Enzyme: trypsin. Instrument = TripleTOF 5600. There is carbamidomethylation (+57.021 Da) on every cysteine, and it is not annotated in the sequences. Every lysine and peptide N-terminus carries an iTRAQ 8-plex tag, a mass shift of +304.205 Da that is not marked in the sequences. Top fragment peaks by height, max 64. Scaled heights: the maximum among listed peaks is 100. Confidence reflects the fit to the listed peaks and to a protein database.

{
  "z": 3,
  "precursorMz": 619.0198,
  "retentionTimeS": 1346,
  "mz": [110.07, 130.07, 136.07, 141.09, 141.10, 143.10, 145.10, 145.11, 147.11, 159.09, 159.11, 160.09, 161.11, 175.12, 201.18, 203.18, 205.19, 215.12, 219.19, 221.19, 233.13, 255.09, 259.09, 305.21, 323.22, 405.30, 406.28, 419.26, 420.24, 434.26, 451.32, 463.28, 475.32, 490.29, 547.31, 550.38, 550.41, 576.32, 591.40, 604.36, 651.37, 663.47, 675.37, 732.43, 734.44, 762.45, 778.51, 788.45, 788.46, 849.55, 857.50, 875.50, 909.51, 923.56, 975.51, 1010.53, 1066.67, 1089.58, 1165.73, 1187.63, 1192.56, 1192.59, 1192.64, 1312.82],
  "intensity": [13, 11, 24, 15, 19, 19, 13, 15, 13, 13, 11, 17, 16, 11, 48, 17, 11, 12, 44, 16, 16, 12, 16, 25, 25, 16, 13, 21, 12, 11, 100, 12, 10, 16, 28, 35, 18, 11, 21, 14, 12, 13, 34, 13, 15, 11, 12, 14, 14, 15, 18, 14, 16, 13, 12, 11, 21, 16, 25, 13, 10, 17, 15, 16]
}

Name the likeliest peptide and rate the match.
- NAGQLSMADIVK (99%)

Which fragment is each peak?
451.32 [y1]; 550.38 [y2]; 663.47 [y3]; 778.51 [y4]; 849.55 [y5]; 419.26 [b1]; 490.29 [b2]; 547.31 [b3]; 675.37 [b4]; 788.46 [b5]; 875.50 [b6]; 1192.59 [b9]; 857.50 [b6-H2O]

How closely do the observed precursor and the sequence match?
Expected m/z 619.0238; deviation -6.4 ppm.